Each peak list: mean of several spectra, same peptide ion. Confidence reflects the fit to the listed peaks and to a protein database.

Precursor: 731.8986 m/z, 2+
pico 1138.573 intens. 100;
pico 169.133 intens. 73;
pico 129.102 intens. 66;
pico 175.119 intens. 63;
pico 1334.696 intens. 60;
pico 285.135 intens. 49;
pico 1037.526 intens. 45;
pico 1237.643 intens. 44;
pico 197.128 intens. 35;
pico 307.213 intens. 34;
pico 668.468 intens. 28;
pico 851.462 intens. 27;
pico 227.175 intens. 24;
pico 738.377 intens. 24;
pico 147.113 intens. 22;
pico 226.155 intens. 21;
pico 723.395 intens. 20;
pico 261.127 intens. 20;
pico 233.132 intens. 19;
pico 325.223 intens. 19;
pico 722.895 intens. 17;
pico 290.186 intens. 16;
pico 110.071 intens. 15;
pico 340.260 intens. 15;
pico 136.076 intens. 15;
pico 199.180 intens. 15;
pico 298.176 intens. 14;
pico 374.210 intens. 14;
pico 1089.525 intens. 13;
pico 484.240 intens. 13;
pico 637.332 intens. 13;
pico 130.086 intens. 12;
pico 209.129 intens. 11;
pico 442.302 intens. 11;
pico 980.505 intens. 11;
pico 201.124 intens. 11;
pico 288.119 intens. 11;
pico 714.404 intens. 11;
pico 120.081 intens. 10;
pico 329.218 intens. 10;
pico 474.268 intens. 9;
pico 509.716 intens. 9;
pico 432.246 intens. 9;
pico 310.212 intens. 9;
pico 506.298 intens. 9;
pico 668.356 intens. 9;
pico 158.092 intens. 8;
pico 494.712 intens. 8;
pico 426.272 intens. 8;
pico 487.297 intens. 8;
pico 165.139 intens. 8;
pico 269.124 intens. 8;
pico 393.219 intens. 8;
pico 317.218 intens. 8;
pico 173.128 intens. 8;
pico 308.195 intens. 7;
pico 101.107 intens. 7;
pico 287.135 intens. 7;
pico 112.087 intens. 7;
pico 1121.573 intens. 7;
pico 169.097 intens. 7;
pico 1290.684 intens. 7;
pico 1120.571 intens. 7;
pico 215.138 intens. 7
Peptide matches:
* KPVTGEITYGLER [almost certain]
Formula: C65H107N17O21 | Calculated monoisotopic mass: 1461.7827 Da | Backbone bonds with an ion: 10 of 12 | Protein: Glycine--tRNA ligase alpha subunit (glyQ, P00960) | Residues: 157-169 | Protein's organism: Escherichia coli
Assigned peaks: 1138.573 (y10); 169.133 (int PV-28); 175.119 (y1); 1334.696 (y12); 1037.526 (y9); 1237.643 (y11); 197.128 (int PV); 307.213 (b3-18); 851.462 (y7); 738.377 (y6); 226.155 (b2); 723.395 (precursor-18^2+ isotope); 325.223 (b3); 722.895 (precursor-18^2+); 136.076 (imm(Y)); 298.176 (int PVT); 484.240 (int PVTGE); 637.332 (y5); 209.129 (b2-17); 980.505 (y8); 201.124 (int VT); 288.119 (int TGE); 474.268 (y4); 158.092 (y1-17); 426.272 (b4); 173.128 (int VT-28); 308.195 (b3-17); 101.107 (a1); 287.135 (y2-17); 112.087 (imm(R-17)); 1121.573 (y10-18 isotope); 1120.571 (y10-18); 215.138 (int IT)

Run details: organism=Escherichia coli. The data were collected using HCD fragmentation.